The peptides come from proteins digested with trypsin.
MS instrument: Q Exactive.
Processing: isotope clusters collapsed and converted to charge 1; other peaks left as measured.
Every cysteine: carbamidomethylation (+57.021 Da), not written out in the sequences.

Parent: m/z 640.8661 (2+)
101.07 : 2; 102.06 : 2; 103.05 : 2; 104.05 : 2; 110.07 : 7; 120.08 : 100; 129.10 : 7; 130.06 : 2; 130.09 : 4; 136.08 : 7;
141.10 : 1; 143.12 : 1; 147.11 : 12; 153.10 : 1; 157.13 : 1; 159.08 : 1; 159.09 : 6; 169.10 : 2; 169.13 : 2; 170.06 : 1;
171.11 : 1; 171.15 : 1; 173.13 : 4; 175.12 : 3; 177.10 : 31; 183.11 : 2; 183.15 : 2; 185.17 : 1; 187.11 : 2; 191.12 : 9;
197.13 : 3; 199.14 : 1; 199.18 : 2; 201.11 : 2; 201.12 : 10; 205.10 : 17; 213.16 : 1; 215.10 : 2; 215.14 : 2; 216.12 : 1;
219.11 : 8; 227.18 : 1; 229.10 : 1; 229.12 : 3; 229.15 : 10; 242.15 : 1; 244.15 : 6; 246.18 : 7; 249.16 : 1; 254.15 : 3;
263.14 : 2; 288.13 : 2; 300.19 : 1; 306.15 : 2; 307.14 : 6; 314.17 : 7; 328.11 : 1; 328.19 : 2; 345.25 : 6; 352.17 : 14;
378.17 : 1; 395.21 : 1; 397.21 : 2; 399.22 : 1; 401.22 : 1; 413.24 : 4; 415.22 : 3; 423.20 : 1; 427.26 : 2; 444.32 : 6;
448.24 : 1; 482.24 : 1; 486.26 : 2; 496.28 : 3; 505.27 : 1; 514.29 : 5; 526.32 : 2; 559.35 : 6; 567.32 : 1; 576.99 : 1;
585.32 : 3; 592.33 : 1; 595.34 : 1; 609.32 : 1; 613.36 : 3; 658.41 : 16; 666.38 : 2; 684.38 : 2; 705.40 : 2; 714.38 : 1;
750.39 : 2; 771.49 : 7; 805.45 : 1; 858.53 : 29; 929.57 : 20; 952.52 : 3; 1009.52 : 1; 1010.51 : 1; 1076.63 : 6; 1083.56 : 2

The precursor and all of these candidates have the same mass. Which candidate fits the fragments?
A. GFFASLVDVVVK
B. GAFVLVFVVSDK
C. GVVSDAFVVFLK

A
b and y ions matched: 13 for A, 2 for B and 1 for C.

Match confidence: 0.99
Ions assigned:
* 120.08 = immonium F
* 177.10 = a2
* 858.53 = y8
* 929.57 = y9
* 205.10 = b2
* 658.41 = y6
* 352.17 = b3
* 147.11 = y1
* 229.15 = y2-NH3
* 201.12 = int SL
* 191.12 = int FA-CO
* 219.11 = int FA
* 129.10 = y1-H2O
* 771.49 = y7
* 314.17 = int VDV
* 246.18 = y2
* 1076.63 = y10
* 559.35 = y5
* 345.25 = y3
* 444.32 = y4
* 413.24 = int VDVV
* 130.09 = y1-NH3
* 173.13 = int SL-CO
* 415.22 = int SLVD
* 187.11 = int VD-CO
* 183.11 = int SL-H2O
* 215.10 = int VD
* 306.15 = int FAS
* 288.13 = int FAS-H2O
* 328.19 = int LVD
* 427.26 = int LVDV
* 171.15 = int VV-CO
* 423.20 = b4
* 185.17 = int LV-CO
* 159.08 = int AS
* 199.14 = int VV
* 395.21 = a4
* 300.19 = int SLV
* 213.16 = int LV